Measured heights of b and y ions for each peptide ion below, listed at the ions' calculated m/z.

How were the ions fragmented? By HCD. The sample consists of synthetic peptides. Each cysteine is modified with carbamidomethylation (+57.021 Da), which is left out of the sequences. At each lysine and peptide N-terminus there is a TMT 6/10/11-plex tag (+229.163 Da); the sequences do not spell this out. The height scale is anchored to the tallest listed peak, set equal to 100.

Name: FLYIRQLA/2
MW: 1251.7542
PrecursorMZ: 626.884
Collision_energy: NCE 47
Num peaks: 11
203.1390 8 y2
377.2386 74 b1
461.7892 5 b5^2+
487.2987 8 y4
490.3227 100 b2
600.3828 5 y5
653.3860 62 b3
763.4461 10 y6
766.4701 11 b4
876.5302 7 y7
922.5712 3 b5

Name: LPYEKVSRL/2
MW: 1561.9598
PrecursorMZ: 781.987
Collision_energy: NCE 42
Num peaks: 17
288.2030 4 y2
343.2543 100 b1
375.2350 5 y3
416.2843 5 y5^2+
440.3070 3 b2
474.3035 4 y4
545.3391 6 b5^2+
594.8733 3 b6^2+
603.3704 4 b3
610.8636 23 y8^2+
638.3893 4 b7^2+
716.4398 8 b8^2+
732.4130 10 b4
831.5613 16 y5
960.6039 3 y6
1123.6672 5 y7
1220.7201 92 y8

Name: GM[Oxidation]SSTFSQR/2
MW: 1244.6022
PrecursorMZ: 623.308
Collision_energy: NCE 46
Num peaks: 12
175.1190 100 y1
287.1917 24 b1
303.1775 15 y2
390.2096 11 y3
434.2271 4 b2
521.2591 9 b3
537.2780 22 y4
608.2911 7 b4
638.3256 17 y5
709.3388 8 b5
725.3577 64 y6
812.3897 43 y7

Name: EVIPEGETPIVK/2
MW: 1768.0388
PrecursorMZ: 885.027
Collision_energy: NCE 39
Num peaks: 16
359.2128 75 b1
376.2757 36 y1
458.2812 100 b2
475.3441 24 y2
571.3653 54 b3
588.4282 2 y3
668.4180 1 b4
685.4810 40 y4
786.5287 7 y5
797.4606 4 b5
854.4821 2 b6
972.5927 5 y7
983.5247 4 b7
1084.5724 3 b8
1101.6353 1 y8
1198.6881 12 y9

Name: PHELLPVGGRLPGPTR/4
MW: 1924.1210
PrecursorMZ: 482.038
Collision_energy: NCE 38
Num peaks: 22
175.1190 11 y1
232.6446 16 b2^2+
297.1659 61 b3^2+
353.7079 24 b4^2+
369.5525 4 y11^3+
410.2499 1 b5^2+
427.2538 2 y8^2+
455.7645 32 y9^2+
464.2819 22 b2
499.3031 2 b12^3+
505.2987 28 y10^2+
518.3102 2 b13^3+
527.2936 10 y5
536.8213 1 b8^2+
553.8251 100 y11^2+
565.3320 5 b9^2+
593.3245 37 b3
610.3671 8 y12^2+
640.3777 5 y6
666.9092 3 y13^2+
706.4086 16 b4
819.4926 4 b5

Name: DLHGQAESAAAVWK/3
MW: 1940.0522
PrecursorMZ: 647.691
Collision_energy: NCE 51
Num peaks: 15
298.1737 54 b3^2+
326.6844 32 b4^2+
345.1971 100 b1
376.2757 31 y1
390.7137 49 b5^2+
426.2323 13 b6^2+
458.2812 90 b2
490.7536 4 b7^2+
534.2696 2 b8^2+
562.3550 21 y2
595.3401 21 b3
652.3616 22 b4
661.4235 3 y3
732.4606 2 y4
780.4202 5 b5

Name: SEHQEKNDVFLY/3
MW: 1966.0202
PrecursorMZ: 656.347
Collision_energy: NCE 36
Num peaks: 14
182.0812 7 y1
292.1555 7 b3^2+
295.1652 5 y2
317.2022 2 b1
356.1848 15 b4^2+
420.7061 7 b5^2+
446.2448 18 b2
583.3038 31 b3
599.3350 7 b6^2+
711.3623 2 b4
713.8700 100 b8^2+
763.4042 27 b9^2+
836.9384 15 b10^2+
840.4049 2 b5

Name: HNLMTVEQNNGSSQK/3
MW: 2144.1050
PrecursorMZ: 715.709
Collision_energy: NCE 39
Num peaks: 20
241.1397 30 b2^2+
297.6817 100 b3^2+
363.2019 22 b4^2+
367.2291 42 b1
376.2757 88 y1
413.7258 48 b5^2+
481.2720 78 b2
504.3343 46 y2
527.7812 10 b7^2+
591.3663 88 y3
594.3561 96 b3
678.3984 43 y4
725.3966 93 b4
735.4199 87 y5
826.4443 63 b5
849.4628 34 y6
925.5127 37 b6
963.5057 25 y7
1054.5553 37 b7
1091.5642 10 y8

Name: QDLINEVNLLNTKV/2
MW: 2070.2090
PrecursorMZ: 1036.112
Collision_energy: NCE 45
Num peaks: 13
358.2288 17 b1
473.2557 100 b2
475.3441 9 y2
576.3918 6 y3
586.3398 33 b3
690.4348 6 y4
699.4238 15 b4
803.5188 2 y5
813.4668 15 b5
942.5094 13 b6
1030.6458 1 y7
1041.5778 3 b7
1155.6207 5 b8

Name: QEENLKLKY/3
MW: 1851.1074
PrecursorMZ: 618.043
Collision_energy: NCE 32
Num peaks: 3
600.8531 100 b6^2+
618.9077 100 y6^2+
747.9503 100 y8^2+

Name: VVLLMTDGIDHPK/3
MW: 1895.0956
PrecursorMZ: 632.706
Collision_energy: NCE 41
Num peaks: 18
237.1679 3 y2^2+
305.6974 5 y3^2+
329.2386 17 b1
363.2108 2 y4^2+
376.2757 20 y1
428.3070 24 b2
448.2636 3 y6^2+
473.3285 100 y2
541.3911 39 b3
610.3874 7 y3
654.4752 34 b4
725.4144 3 y4
785.5156 9 b5
886.5634 2 b6
895.5199 1 y6
1001.5903 5 b7
1058.6117 5 b8
1286.7228 3 b10

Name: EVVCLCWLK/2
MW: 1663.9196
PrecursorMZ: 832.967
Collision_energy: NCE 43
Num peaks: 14
359.2128 100 b1
376.2757 57 y1
458.2812 61 b2
489.3598 27 y2
557.3496 37 b3
675.4391 17 y3
717.3802 37 b4
830.4644 13 b5
835.4698 18 y4
948.5538 7 y5
990.4950 15 b6
1108.5845 9 y6
1176.5743 3 b7
1207.6528 5 y7

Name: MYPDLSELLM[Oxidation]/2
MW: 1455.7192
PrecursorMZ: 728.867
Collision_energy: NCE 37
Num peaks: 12
166.0532 67 y1
279.1373 40 y2
361.2107 22 b1
392.2214 3 y3
524.2740 68 b2
621.3268 1 b3
736.3537 100 b4
849.4378 33 b5
936.4698 29 b6
1065.5125 97 b7
1178.5964 22 b8
1291.6805 2 b9